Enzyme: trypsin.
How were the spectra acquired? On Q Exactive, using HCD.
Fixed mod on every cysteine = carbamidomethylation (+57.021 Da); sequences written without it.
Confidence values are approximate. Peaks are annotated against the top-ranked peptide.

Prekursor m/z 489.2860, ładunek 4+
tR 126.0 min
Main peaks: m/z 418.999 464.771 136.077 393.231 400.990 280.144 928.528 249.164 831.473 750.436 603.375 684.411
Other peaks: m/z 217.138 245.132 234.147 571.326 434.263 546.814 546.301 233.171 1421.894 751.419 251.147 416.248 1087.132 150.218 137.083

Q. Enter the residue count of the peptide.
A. The peptide has 17 residues.

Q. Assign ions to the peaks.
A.
136.077: Imm-Y
217.138: PF-CO internal
234.147: y2
245.132: PF internal
280.144: b3
393.231: b4
416.248: y7(2+)
434.263: y4
464.771: y8(2+)
546.301: y9(2+)
571.326: y5
603.375: b6
684.411: y6
750.436: b7
831.473: y7
928.528: y8

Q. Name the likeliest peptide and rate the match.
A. AAHIPLFLYPFLHTVSK (confidence 99%)

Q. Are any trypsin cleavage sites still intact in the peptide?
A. Missed cleavages: none.

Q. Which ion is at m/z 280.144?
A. The signal at m/z 280.144 is annotated b3: the first 3 residues (AAH), charge 1+.